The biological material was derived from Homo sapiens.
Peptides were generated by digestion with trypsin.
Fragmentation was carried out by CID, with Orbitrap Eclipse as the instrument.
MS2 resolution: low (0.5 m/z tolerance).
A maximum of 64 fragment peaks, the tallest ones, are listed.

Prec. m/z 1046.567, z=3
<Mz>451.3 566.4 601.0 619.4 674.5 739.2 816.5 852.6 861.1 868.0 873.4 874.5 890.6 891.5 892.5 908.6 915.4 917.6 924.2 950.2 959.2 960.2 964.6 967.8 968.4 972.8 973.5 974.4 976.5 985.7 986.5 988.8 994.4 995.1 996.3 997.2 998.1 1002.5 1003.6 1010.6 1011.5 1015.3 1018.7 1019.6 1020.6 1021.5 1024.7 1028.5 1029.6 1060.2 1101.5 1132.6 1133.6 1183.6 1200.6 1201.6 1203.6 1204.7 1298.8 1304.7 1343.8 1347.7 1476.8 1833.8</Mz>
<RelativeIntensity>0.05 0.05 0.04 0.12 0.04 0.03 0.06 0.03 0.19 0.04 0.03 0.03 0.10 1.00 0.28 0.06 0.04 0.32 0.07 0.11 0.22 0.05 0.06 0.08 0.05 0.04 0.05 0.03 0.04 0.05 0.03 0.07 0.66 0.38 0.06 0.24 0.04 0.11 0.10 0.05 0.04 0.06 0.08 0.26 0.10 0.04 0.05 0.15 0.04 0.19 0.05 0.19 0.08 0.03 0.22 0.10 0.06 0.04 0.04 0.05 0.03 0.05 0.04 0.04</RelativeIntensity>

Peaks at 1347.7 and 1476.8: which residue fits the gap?
It works out to 129.1, which fits glutamate (E) (residue mass 129.0).

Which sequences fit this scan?
[TMTpro]-LSNPGTNLVFEDEITALQPEVDK[TMTpro], almost certain

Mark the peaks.
451.3 = y1, 566.4 = y2, 619.4 = b3, 861.1 = b13^2+, 873.4 = y5-H2O, 891.5 = y5, 892.5 = y5 iso1, 908.6 = b14-H2O^2+, 917.6 = b14^2+, 959.2 = b15-H2O^2+, 967.8 = b15^2+, 994.4 = b16-H2O^2+, 1002.5 = y6-NH3, 1019.6 = y6, 1020.6 = y6 iso1, 1060.2 = b17^2+, 1101.5 = b8, 1132.6 = y7 or y17^2+, 1200.6 = b9, 1201.6 = b9 iso1, 1304.7 = y9, 1347.7 = b10, 1476.8 = b11, 1833.8 = b14

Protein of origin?
5'-nucleotidase (NT5E, P21589), residues 184 to 206.